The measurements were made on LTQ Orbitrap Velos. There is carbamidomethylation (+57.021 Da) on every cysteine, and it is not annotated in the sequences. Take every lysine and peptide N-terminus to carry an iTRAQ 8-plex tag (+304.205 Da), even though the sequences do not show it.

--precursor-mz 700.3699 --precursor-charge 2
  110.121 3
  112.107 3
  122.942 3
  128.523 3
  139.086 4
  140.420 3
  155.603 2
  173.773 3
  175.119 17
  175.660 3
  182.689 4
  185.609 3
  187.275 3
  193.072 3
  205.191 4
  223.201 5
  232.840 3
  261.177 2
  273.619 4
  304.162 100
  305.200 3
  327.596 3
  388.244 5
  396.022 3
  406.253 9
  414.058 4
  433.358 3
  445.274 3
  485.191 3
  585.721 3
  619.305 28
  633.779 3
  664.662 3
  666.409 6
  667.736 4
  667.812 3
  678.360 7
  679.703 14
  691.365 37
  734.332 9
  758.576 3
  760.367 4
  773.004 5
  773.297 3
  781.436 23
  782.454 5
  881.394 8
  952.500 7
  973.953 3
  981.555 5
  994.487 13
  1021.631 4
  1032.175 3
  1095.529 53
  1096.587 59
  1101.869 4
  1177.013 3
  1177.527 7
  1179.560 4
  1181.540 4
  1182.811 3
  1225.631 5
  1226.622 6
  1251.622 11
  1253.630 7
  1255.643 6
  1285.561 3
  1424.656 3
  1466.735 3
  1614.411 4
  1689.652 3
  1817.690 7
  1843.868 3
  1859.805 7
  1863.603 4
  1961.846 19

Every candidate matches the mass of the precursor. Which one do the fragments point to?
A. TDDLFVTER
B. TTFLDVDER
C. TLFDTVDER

Choice C, TLFDTVDER. The b and y ion matches total 6 for A, 7 for B and 12 for C.

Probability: 0.99
Matched peaks: y1 = 175.119 | y2 = 304.162 | b1 = 406.253 | y5 = 619.305 | b3 = 666.409 | p-H2O++ = 691.365 | y6 = 734.332 | b4 = 781.436 | y7 = 881.394 | b6 = 981.555 | y8 = 994.487 | b7 = 1096.587 | b8 = 1225.631 | b8 M+1 = 1226.622